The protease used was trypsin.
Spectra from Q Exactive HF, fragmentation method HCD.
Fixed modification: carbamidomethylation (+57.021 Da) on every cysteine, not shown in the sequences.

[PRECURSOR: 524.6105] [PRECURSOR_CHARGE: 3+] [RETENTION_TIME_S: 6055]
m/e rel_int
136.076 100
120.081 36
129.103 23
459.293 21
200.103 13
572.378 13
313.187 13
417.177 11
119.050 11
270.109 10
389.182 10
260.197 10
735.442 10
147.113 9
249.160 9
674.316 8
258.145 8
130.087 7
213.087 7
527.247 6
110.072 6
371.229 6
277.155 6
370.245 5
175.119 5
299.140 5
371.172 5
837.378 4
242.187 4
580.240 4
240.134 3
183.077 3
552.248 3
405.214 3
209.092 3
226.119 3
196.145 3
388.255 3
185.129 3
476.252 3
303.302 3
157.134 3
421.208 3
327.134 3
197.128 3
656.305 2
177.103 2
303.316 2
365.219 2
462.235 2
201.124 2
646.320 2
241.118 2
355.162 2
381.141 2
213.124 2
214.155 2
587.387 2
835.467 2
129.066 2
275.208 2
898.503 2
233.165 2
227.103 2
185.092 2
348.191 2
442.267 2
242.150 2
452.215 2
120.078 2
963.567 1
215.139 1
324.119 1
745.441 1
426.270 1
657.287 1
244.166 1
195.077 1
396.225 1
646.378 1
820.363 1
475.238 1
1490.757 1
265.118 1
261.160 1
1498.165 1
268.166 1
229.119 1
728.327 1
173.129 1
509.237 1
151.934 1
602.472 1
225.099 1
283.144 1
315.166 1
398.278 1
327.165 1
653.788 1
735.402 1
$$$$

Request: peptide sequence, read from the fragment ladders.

The precursor is at m/z 524.6105, its charge is 3+, and its neutral mass is 1570.810 Da.

y ions in order from the C-terminus, measured from water plus a proton (19.018):
y1 147.113: +128.095 = K
y2 260.197: +113.084 = L/I
y3 388.255: +128.058 = Q
y4 459.293: +71.038 = A
y5 572.378: +113.085 = L/I
y6 735.442: +163.064 = Y
y7 898.503: +163.061 = Y
MH+ - last y ion: 673.31 = a stretch of undetermined residues

For the b series, read from the N-terminus and start from a proton (1.007):
b2 258.145: +257.138 = a gap that fits E + K, or R + T (order open)
b 527.247: +269.102 = a stretch of undetermined residues
b 674.316: +147.069 = F
b 837.378: +163.062 = Y

The steps fix <gap 257.138><gap 269.102>FYYLAQLK, where a mass stands for residues that they leave open. L = Leu or Ile.

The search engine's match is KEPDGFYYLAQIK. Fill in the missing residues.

257.138 Da is KE, whose residues add up to 257.138.
269.102 Da is PDG, whose residues add up to 269.101.
The whole peptide comes to 1570.803 Da, against 1570.810 measured.

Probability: 0.99
Identified fragments:
120.081,imm F
129.103,y(1)-H2O
130.087,y(1)-NH3
136.076,imm Y
147.113,y(1)
157.134,int LA-CO
185.092,int PD-CO
185.129,int LA
200.103,int AQ
213.087,int PD
214.155,int QI-CO
227.103,b(4)-NH3++
240.134,b(2)-H2O
241.118,b(2)-NH3
242.150,int QI
242.187,y(2)-H2O
249.160,int YL-CO
258.145,b(2)
260.197,y(2)
270.109,int PDG
277.155,int YL
299.140,int YY-CO
313.187,int LAQ
327.134,int YY
348.191,int YLA
370.245,y(3)-H2O
371.229,y(3)-NH3
388.255,y(3)
417.177,int PDGF
426.270,int LAQI
442.267,y(4)-NH3
452.215,b(4)-H2O
459.293,y(4)
476.252,int YLAQ
509.237,b(5)-H2O
527.247,b(5)
572.378,y(5)
580.240,int PDGFY
646.320,a(6)
656.305,b(6)-H2O
657.287,b(6)-NH3
674.316,b(6)
735.442,y(6)
837.378,b(7)
898.503,y(7)